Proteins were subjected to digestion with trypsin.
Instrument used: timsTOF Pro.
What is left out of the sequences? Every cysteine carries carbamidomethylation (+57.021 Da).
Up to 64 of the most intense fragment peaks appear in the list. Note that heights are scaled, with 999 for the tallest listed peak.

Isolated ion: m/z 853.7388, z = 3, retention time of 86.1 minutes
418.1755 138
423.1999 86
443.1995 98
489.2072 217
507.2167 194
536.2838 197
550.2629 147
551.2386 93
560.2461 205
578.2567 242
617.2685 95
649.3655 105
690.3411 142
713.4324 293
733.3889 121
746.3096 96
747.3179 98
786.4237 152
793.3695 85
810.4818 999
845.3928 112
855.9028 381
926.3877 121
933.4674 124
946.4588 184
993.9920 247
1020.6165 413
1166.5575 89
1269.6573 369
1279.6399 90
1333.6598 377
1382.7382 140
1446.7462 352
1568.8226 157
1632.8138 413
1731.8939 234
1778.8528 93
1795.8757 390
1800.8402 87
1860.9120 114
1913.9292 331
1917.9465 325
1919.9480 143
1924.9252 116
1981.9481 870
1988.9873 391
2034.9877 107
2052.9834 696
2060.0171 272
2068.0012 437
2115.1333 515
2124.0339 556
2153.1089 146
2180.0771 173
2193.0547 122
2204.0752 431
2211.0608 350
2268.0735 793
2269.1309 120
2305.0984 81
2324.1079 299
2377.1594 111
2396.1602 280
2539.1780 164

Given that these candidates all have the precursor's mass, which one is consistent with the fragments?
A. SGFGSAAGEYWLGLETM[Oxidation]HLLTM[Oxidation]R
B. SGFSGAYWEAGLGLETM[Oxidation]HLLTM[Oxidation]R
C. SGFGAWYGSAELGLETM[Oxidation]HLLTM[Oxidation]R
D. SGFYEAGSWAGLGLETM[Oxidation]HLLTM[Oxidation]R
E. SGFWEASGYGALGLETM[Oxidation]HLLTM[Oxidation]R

Option A. Totals of matched b and y ions: 17 for A, 11 for B, 9 for C, 8 for D and 8 for E.

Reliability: 0.99
Peaks accounted for: 423.1999: y3; 536.2838: y4; 649.3655: y5; 786.4237: y6; 933.4674: y7; 1333.6598: y11; 1446.7462: y12; 1632.8138: y13; 1795.8757: y14; 1924.9252: y15; 1981.9481: y16; 2052.9834: y17; 2124.0339: y18; 2211.0608: y19; 2268.0735: y20; 507.2167: b6; 578.2567: b7; 1269.6573: y11-64; 1382.7382: y12-64; 1568.8226: y13-64; 1731.8939: y14-64; 1778.8528: y14-17; 1917.9465: y16-64; 1988.9873: y17-64; 2034.9877: y17-18; 2060.0171: y18-64; 2193.0547: y19-18; 2204.0752: y20-64; 418.1755: b5-18; 489.2072: b6-18; 560.2461: b7-18; 617.2685: b8-18; 746.3096: b9-18; 550.2629: a7